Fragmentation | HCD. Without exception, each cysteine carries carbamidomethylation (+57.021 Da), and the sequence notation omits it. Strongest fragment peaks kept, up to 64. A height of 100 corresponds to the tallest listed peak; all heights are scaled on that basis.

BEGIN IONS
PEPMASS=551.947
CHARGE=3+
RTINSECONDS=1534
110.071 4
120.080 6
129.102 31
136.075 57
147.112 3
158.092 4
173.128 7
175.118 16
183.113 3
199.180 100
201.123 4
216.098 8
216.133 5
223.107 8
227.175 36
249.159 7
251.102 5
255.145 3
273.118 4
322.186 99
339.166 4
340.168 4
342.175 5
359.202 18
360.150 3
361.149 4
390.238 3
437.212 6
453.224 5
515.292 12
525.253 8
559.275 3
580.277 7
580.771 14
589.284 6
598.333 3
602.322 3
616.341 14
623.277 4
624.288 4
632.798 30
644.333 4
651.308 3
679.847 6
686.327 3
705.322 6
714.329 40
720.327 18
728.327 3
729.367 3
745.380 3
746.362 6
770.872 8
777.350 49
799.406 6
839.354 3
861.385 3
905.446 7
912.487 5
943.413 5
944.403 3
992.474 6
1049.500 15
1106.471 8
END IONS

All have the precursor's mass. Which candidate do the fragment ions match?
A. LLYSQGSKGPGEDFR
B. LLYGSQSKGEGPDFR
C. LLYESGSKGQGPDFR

Candidate A.

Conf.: 99%
Peak labels: y1 = 175.118, y2 = 322.186, y3 = 437.212, y5 = 623.277, y6 = 720.327, y7 = 777.350, y8 = 905.446, y8^2+ = 453.224, y9 = 992.474, y10 = 1049.500, y10^2+ = 525.253, y11^2+ = 589.284, y12^2+ = 632.798, y13^2+ = 714.329, y14^2+ = 770.872, b2 = 227.175, b3 = 390.238, y1-17 = 158.092, y11-18^2+ = 580.277, y11-17^2+ = 580.771, y12-17^2+ = 624.288, y13-18^2+ = 705.322, b6-18 = 644.333, a2 = 199.180, internal SQ = 216.098, internal SK = 216.133, internal YS-28 = 223.107, internal YS = 251.102, internal SQG = 273.118, internal SQGS = 360.150, F immonium = 120.080, Y immonium = 136.075